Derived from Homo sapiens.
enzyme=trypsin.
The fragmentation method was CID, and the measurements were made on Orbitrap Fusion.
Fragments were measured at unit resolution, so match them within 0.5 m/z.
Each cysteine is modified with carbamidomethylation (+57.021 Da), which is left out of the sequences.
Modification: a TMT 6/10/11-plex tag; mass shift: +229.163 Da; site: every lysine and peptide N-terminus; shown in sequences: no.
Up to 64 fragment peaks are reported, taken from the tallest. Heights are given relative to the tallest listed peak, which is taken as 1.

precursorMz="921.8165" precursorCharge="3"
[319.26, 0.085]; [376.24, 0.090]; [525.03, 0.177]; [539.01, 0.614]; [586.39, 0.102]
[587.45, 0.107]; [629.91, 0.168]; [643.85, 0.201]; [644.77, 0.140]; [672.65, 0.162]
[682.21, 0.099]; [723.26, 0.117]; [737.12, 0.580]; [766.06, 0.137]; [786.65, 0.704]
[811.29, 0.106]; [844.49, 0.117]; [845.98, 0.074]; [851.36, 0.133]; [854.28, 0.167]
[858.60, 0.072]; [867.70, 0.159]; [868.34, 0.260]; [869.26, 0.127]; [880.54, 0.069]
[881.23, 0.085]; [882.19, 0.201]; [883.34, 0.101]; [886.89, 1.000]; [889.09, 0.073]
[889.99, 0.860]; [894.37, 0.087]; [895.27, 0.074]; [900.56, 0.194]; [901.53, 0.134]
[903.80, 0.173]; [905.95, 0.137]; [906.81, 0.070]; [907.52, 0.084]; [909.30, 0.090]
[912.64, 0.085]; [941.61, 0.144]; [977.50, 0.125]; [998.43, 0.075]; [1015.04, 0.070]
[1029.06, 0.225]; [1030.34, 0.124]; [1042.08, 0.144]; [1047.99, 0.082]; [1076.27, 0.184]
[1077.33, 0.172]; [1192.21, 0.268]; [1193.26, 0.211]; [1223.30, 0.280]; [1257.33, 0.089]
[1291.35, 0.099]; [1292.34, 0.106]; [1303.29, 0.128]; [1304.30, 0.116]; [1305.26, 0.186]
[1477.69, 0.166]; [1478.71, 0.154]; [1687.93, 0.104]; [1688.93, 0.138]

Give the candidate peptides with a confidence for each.
YKTPQPIGEVYFAETFDSGR (confidence 99%)

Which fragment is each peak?
- b5 2+, 539.01
- b6 2+ or y10-H2O 2+, 587.45
- b7 2+, 643.85
- y6, 682.21
- b9 2+, 737.12
- b10 2+, 786.65
- y7, 811.29
- y15 2+, 844.49
- b3, 851.36
- b11-H2O 2+, 858.60
- b11 2+, 868.34
- y8, 882.19
- y8 iso1, 883.34
- b12 2+, 941.61
- y18-H2O 2+, 998.43
- y9, 1029.06
- b5, 1076.27
- y10, 1192.21
- y10 iso1, 1193.26
- b17 2+, 1223.30
- y11, 1291.35

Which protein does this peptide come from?
Calmegin (CLGN, O14967), residues 51 to 70.